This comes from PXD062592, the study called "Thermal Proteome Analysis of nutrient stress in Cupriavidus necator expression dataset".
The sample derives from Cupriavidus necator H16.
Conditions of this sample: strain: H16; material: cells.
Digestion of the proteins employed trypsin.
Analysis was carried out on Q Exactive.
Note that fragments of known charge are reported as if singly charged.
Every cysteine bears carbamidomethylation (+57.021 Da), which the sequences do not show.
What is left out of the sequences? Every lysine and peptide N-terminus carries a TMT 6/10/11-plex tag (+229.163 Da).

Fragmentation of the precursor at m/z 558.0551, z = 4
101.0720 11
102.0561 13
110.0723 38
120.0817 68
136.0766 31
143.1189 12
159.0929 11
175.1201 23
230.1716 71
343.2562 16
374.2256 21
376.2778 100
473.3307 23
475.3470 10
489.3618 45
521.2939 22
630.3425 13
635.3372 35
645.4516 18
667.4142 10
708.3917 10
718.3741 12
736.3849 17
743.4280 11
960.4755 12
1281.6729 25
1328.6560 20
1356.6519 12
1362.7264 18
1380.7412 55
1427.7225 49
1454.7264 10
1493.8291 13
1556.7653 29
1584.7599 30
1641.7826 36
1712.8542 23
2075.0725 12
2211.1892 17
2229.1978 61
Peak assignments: 376.2778 y1 +K, 489.3618 y2 +I, 645.4516 y4 +GV, 1281.6729 y10, 1380.7412 y11 +V, 1493.8291 y12 +I, 374.2256 b2 +GS, 521.2939 b3 +F, 635.3372 b4 +N, 736.3849 b5 +T, 1584.7599 b13, 1641.7826 b14 +G, 1362.7264 y11-H2O, 718.3741 b5-H2O, 708.3917 a5, 1556.7653 a13, 2229.1978 precursor, 101.0720 immonium Q, 120.0817 immonium F, 230.1716 cleaved tag
Proposed sequence: GSFNTIVGQQGVEGVIK and a calcium ion in place of two protons (+37.947 Da), position not fixed by the fragments - probable, 90%
Protein match: ABC transporter substrate-binding protein (ttg2D, Q0K680)